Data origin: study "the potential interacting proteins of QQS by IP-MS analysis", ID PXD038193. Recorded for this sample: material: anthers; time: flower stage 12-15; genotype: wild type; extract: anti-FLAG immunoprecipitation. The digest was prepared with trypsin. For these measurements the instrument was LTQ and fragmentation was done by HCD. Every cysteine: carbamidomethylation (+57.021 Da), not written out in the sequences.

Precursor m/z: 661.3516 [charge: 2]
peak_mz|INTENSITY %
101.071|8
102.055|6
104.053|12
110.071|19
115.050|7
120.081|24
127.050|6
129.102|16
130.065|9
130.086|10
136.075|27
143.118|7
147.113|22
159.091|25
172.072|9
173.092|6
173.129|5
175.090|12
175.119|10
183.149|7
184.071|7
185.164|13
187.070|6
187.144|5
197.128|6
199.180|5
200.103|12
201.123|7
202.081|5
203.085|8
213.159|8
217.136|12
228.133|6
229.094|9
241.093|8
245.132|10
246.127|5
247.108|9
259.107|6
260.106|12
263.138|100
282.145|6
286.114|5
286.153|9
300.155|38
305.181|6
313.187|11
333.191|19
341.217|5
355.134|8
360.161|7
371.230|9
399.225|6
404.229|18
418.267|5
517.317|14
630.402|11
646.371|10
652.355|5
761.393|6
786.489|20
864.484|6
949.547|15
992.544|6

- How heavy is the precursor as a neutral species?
  1320.689 Da; that is (m/z − 1.00728) times 2.

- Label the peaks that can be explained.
  136.075 is Y immonium | 159.091 is W immonium | 147.113 is y1 | 786.489 is y7 | 333.191 is y2 | 404.229 is y3 | 129.102 is y1-H2O | 949.547 is y8 | 517.317 is y4 | 630.402 is y5 | 130.086 is y1-NH3 | 229.094 is b4 | 172.072 is b3 | 355.134 is b6-H2O | 115.050 is b2 | 184.071 is GGS-H2O internal | 286.114 is b5 | 652.355 is prec-H2O(2+) | 202.081 is GGS internal

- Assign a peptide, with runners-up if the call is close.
  GGGGGSYGVILAWK (0.99)

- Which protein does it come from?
  Berberine bridge enzyme-like 16 (At2g34810, O64745), residues 235 to 248; number of other genes with the same peptide: 2.

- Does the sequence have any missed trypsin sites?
  No, none.

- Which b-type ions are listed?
  b2, b3, b4 and b5.